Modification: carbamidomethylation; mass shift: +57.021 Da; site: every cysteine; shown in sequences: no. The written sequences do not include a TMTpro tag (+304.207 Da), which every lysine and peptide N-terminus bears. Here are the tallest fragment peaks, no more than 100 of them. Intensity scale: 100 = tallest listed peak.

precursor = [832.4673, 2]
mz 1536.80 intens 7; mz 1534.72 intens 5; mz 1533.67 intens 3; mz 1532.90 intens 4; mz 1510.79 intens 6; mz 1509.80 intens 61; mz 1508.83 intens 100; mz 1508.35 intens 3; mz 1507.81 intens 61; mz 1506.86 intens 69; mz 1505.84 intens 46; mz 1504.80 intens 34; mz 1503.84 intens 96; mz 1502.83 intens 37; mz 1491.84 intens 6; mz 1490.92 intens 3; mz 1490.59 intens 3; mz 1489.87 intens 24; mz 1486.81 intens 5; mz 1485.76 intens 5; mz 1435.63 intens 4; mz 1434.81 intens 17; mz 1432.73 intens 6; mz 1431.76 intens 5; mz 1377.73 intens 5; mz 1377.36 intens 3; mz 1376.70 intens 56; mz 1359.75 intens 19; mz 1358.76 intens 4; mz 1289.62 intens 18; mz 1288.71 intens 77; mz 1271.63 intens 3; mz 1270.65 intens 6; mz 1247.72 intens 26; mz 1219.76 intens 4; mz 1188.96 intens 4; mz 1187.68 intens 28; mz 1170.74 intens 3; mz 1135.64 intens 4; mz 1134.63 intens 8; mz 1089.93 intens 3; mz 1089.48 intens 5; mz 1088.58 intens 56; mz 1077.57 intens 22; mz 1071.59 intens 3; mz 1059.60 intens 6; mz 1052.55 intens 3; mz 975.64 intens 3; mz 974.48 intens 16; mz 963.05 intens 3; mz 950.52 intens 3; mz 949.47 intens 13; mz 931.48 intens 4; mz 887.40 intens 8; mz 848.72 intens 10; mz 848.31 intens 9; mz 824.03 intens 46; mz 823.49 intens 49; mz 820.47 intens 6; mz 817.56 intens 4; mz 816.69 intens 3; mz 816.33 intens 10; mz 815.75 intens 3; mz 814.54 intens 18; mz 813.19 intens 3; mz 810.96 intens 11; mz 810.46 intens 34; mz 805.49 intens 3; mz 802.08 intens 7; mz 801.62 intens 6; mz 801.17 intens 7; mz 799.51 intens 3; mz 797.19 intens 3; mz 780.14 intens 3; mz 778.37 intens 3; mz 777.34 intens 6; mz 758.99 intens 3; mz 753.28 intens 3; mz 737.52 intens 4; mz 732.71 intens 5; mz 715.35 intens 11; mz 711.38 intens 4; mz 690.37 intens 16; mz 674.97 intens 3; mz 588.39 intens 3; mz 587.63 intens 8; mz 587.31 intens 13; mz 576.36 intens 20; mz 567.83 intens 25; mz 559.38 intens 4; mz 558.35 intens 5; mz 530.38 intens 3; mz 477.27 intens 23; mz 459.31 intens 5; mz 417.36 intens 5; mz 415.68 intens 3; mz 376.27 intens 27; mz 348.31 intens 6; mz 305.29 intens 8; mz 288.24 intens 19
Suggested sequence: ATVNSATQGIELR 99%
Modified residues: only the fixed ones | Precursor error: -1.5 ppm | Explained intensity: 42% | Bonds covered: 11 of 12 | Source protein: DNA 3'-5' helicase (KY5_6030c, A0A291QHL9) | Protein positions: 95-107 | Neutral mass: 1662.920 Da
Ion assignments: {"288.24": "y2", "348.31": "a1", "376.27": "b1", "417.36": "y3", "459.31": "b2-H2O", "477.27": "b2", "530.38": "y4", "558.35": "b3-H2O", "576.36": "b3", "587.31": "y5", "690.37": "b4", "715.35": "y6", "799.51": "y7-NH3", "816.33": "y7", "820.47": "a6", "823.49": "precursor-H2O^2", "931.48": "b7-H2O", "949.47": "b7", "950.52": "b7+i", "974.48": "y9", "975.64": "y9+i", "1059.60": "b8-H2O", "1071.59": "y10-NH3", "1077.57": "b8", "1088.58": "y10", "1089.48": "y10+i", "1134.63": "b9", "1135.64": "b9+i", "1187.68": "y11", "1219.76": "a10", "1247.72": "b10", "1270.65": "y12-H2O", "1288.71": "y12", "1289.62": "y12+i", "1358.76": "b11-H2O", "1359.75": "b11-NH3", "1376.70": "b11", "1489.87": "b12"}

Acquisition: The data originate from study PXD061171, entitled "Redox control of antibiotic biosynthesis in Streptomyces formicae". The sample was prepared from Streptomyces formicae. Recorded for this sample: material: whole-cell biomass; medium: SFM agar; time: 5 days growth. Protein cleavage by trypsin. The instrument in this experiment was Orbitrap Eclipse; ions were fragmented by CID. The fragment scans are low resolution (about ±0.5 m/z).